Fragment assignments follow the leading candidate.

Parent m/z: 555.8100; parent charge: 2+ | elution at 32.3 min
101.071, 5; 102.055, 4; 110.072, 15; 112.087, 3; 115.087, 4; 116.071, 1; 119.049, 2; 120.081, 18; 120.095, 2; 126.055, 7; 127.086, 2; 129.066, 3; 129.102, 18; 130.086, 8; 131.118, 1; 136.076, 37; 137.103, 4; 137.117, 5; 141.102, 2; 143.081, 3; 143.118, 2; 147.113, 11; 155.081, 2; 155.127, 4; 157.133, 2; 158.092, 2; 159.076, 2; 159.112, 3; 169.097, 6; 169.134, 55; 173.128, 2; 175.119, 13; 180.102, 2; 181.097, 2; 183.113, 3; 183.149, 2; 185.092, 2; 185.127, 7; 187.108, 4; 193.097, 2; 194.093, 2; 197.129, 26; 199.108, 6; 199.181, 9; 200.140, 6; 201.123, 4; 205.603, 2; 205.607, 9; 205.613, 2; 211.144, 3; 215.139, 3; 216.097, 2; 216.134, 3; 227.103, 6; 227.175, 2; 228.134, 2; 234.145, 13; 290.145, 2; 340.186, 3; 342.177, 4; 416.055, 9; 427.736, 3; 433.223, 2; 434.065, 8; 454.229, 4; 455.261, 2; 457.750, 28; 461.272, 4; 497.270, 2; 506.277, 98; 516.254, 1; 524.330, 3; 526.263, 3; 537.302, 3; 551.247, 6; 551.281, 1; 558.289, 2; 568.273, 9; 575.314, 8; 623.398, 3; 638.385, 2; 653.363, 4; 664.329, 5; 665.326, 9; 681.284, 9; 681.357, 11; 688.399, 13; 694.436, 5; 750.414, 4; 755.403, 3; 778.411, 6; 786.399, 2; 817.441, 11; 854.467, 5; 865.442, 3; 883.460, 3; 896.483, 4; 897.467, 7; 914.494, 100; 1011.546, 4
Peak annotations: 102.055 E immonium | 129.102 y1-H2O | 130.086 y1-NH3 | 147.113 y1 | 169.134 a2 | 173.128 internal-IS-CO | 183.113 internal-IS-H2O | 197.129 b2 | 199.108 internal-PE-CO | 200.140 internal-LN-CO | 201.123 internal-IS | 216.134 y2-H2O | 227.103 internal-PE | 228.134 internal-LN | 234.145 y2 | 340.186 internal-PEL | 342.177 internal-LNN | 454.229 internal-PELN | 455.261 internal-LNNI | 457.750 y8++ | 461.272 y4 | 497.270 y9-H2O++ | 506.277 y9++ | 551.281 internal-PPELN | 558.289 y5-NH3 | 568.273 internal-PELNN | 575.314 y5 | 665.326 internal-PPELNN | 681.357 internal-PELNNI | 688.399 y6 | 817.441 y7 | 896.483 y8-H2O | 897.467 y8-NH3 | 914.494 y8 | 1011.546 y9
Best candidate: VPPELNNISK, near certain, 99%
Modified residues: none | Chemical formula: C49H83N13O16 | Theoretical neutral mass: 1109.6081 Da | Error: -2.4 ppm | Share of listed intensity explained: 62% | Backbone bonds with an ion: 8 of 9 | Protein: RNA-binding protein 26 (RBM26, Q5T8P6) | Residues: 539-548 | Taxon: Homo sapiens | Measured neutral mass: 1109.605 Da | Residues the ladder does not order: N7-I8

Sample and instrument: Sample from Homo sapiens. Sample details: strain: HEK293; material: cells; method: SILAC labelling; fraction: 09. Peptides were produced with trypsin as the protease. Precursors were fragmented using HCD.